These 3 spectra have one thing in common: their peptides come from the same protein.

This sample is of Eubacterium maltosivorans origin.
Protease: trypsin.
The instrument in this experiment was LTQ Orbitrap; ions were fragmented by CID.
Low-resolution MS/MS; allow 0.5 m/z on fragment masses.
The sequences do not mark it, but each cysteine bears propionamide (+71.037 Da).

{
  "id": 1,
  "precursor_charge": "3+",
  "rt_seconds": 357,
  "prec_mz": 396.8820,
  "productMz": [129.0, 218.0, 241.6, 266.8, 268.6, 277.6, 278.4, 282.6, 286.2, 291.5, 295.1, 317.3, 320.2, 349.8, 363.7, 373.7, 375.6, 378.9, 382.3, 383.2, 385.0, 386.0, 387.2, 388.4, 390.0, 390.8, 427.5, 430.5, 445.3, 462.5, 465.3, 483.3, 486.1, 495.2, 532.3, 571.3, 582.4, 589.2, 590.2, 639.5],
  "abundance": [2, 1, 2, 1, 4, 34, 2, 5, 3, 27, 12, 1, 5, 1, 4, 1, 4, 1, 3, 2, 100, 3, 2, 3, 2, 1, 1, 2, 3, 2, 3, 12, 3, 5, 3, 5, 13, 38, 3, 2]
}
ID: EGGRTVGSGAVAK
Confidence in the match: confident
Fragment assignments: 291.5 b6-H2O^2, 295.1 y7^2, 382.3 b4-H2O, 388.4 y4, 445.3 y5, 483.3 b5-H2O, 532.3 y6, 582.4 b6-H2O, 589.2 y7, 590.2 y7 13C

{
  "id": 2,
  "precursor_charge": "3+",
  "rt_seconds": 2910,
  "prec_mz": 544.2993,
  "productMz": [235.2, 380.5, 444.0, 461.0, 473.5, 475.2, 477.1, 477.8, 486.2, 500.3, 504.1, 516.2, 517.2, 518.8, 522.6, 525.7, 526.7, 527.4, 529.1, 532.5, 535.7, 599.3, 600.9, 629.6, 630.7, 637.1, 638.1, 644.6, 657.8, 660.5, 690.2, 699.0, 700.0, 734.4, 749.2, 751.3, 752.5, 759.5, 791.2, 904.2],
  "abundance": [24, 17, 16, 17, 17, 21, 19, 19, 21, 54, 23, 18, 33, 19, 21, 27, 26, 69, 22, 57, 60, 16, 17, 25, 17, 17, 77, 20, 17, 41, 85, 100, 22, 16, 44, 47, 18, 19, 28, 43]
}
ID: EGGRTVGSGAVAKIITD
Confidence in the match: confident
Fragment assignments: 235.2 y2, 380.5 y7^2, 486.2 b11^2, 500.3 b16^3, 516.2 y11^2, 660.5 y6, 699.0 b15^2, 751.3 y16^2, 759.5 y7

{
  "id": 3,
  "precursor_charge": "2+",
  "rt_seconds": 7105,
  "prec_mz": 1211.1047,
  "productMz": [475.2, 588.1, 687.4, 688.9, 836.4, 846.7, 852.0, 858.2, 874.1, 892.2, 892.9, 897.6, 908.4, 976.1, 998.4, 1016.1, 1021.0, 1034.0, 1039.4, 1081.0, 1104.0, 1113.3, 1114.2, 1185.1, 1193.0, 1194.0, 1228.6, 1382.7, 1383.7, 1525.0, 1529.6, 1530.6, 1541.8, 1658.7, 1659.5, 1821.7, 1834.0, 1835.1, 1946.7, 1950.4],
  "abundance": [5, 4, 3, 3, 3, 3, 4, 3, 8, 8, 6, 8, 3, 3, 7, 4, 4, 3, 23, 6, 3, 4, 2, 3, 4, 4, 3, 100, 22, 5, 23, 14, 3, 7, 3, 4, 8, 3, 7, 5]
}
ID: ELLDEYEFPGDDTPIVIGSALK
Confidence in the match: confident
Fragment assignments: 475.2 y5, 588.1 y6, 687.4 y7, 874.1 b7-H2O, 892.2 b7, 897.6 y9, 976.1 y18^2, 998.4 y10, 1039.4 b8, 1081.0 y20-H2O^2, 1113.3 y11, 1114.2 y11 13C, 1228.6 y12, 1382.7 y14, 1383.7 y14 13C, 1529.6 y15, 1530.6 y15 13C, 1658.7 y16, 1659.5 y16 13C, 1821.7 y17, 1834.0 b16, 1835.1 b16 13C, 1946.7 b17

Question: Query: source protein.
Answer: Elongation factor Tu (tuf, A0A2A5TGZ6).

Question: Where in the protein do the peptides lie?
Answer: ELLDEYEFPGDDTPIVIGSALK (157-178), EGGRTVGSGAVAK (381-393), EGGRTVGSGAVAKIITD (381-397).

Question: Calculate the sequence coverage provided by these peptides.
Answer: 10% of the protein: 39 of 397 residues.